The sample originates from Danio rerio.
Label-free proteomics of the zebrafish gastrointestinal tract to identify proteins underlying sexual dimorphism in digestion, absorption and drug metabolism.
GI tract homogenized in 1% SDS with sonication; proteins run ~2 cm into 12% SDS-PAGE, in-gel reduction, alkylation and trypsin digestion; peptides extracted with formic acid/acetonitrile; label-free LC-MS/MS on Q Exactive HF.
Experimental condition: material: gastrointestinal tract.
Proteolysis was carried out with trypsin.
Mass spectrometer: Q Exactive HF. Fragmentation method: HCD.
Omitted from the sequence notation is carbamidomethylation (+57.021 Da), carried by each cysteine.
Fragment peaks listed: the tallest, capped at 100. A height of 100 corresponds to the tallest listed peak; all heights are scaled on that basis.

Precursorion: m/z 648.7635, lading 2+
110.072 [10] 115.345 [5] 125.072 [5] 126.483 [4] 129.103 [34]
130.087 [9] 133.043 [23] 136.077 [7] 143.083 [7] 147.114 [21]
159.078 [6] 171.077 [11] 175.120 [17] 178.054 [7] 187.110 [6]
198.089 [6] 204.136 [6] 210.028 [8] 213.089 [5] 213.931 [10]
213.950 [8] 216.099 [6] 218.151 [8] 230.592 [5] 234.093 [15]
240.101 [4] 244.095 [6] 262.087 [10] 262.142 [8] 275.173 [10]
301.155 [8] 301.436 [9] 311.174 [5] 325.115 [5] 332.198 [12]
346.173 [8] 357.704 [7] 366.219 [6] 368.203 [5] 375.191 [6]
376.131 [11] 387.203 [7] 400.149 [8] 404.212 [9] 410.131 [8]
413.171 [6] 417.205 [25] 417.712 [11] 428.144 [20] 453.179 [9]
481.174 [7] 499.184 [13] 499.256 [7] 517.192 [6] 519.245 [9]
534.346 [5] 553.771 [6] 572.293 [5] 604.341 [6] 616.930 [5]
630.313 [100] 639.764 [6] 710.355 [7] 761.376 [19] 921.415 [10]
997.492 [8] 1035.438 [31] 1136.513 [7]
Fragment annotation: y1 +K (147.114), y2 +A (218.151), y3 +G (275.173), y5 +DE (519.245), y7 +IE (761.376), y9 +NC (1035.438), b2 +CT (262.087), b3 +N (376.131), y1-H2O (129.103), y1-NH3 (130.087), a1 (133.043), a2 (234.093), precursor-H2O^2 (639.764)
Proposed peptides:
1. CTNCIEDEGAK (0.99)
PTMs: only the fixed ones
Calculated mass: 1295.5122 Da
Precursor error: +0.2 ppm
Intensity explained: 28%
Bonds covered: 7 of 10
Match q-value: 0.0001
Source protein: Claudin (cldn3c, Q90XR0)
Position in protein: 103-113
Precursor neutral mass: 1295.512 Da